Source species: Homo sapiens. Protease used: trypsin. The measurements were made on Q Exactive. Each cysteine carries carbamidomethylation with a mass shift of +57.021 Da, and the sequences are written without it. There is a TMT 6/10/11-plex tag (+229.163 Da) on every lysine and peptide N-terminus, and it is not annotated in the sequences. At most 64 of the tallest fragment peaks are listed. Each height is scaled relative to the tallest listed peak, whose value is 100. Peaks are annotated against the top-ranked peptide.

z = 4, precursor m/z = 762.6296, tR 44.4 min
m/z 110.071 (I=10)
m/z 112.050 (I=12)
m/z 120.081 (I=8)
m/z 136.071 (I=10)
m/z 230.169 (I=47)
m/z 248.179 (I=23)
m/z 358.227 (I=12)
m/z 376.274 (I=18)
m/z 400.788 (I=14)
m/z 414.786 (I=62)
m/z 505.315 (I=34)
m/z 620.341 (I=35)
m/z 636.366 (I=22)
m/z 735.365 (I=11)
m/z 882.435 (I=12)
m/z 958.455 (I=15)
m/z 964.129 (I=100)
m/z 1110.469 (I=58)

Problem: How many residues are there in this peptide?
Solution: It contains 17 residues.

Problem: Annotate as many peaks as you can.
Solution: 120.081 (imm. F); 230.169 (whole tag); 358.227 (b1); 376.274 (y1); 414.786 (b3^2); 505.315 (y2); 620.341 (y3); 636.366 (b6^2); 735.365 (y4); 882.435 (y5); 1110.469 (y14^2)

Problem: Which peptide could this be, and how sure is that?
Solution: QLKPWCWYCNRDFDDEK - almost certain, 99%

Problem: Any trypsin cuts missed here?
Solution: Count: 1. Location: after R11.